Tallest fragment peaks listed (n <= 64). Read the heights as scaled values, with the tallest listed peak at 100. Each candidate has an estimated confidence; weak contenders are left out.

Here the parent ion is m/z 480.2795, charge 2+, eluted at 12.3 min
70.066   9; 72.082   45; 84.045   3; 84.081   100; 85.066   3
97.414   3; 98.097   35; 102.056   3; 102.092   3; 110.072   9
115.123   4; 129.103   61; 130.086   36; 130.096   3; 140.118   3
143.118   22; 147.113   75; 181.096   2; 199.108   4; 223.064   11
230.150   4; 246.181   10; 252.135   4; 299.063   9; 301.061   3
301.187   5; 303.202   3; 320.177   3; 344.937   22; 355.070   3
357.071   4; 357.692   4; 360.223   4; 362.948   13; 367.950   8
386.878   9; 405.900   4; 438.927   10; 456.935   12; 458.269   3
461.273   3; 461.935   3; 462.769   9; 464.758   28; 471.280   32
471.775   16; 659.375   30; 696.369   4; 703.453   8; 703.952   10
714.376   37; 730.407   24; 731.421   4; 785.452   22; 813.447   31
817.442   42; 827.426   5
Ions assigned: 147.113 y1, 246.181 y2, 303.202 y3, 360.223 y4, 461.273 y5, 659.375 y7, 730.407 y8, 817.442 y9, 230.150 b2, 301.187 b3, 714.376 b8, 357.692 b8^2+, 813.447 b9, 129.103 y1-18, 130.086 y1-17, 320.177 b7-18^2+, 696.369 b8-18, 115.123 a1, 785.452 a9, 471.280 prec-18^2+, 181.096 PT-18 internal, 199.108 PT internal, 70.066 imm. P, 72.082 imm. V, 84.081 imm. K-17
Candidate peptides: {"K[Methyl]SAPTTGGVK": "high, 90%"}
Chemical formula: C41H74N12O14; Calculated mass: 958.5447 Da; Matched intensity: 68%; Bonds covered: 8 of 9; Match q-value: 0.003

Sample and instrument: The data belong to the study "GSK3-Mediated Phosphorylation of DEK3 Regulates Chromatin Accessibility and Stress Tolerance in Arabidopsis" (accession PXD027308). Biological source: Arabidopsis thaliana. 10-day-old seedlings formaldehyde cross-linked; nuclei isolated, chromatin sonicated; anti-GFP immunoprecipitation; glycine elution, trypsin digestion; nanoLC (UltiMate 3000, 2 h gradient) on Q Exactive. Sample details: material: seedling nuclei; time: 10 days old; genotype: DEK3 T313A-GFP (phospho-null); treatment: GFP immunoprecipitation; extract: anti-GFP pull-down of cross-linked nuclear extract. The proteins were cleaved with trypsin. Fragmentation: HCD; instrument: Q Exactive.